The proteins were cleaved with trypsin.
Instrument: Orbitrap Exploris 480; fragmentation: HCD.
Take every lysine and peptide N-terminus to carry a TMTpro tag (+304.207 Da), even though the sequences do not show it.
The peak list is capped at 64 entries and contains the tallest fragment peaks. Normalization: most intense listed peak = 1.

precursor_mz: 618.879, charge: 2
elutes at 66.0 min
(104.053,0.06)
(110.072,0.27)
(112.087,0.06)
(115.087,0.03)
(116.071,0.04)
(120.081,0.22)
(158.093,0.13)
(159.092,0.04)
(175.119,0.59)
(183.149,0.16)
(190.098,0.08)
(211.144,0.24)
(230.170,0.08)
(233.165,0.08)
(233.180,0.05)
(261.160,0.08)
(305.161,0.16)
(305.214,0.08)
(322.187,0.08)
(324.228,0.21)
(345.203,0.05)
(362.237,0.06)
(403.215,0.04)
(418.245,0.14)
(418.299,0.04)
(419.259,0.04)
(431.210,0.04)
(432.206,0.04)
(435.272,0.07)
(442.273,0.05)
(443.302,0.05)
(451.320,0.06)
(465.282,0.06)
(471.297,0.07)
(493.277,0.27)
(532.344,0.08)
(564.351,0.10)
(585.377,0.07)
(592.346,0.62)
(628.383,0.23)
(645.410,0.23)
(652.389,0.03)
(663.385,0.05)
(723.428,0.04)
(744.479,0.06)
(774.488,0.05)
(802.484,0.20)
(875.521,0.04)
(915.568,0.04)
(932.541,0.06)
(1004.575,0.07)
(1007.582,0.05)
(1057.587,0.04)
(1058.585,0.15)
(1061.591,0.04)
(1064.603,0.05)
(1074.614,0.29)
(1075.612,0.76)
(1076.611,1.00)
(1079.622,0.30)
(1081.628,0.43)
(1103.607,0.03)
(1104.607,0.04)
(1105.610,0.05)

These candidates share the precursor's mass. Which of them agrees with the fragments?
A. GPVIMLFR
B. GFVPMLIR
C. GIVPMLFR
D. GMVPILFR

Final answer: D, GMVPILFR.

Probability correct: 99%
Fragment ions: 592.35 (b3) | 175.12 (y1) | 493.28 (b2) | 645.41 (y5) | 628.38 (y5-NH3) | 120.08 (immonium F) | 324.23 (internal PIL) | 802.48 (b5) | 305.16 (y2-NH3) | 418.25 (y3-NH3) | 158.09 (y1-NH3) | 564.35 (a3) | 305.21 (tag ion) | 322.19 (y2) | 471.30 (internal PILF) | 435.27 (y3) | 112.09 (immonium R-NH3) | 465.28 (a2) | 104.05 (immonium M) | 362.24 (b1) | 744.48 (y6) | 774.49 (a5) | 915.57 (b6) | 875.52 (y7)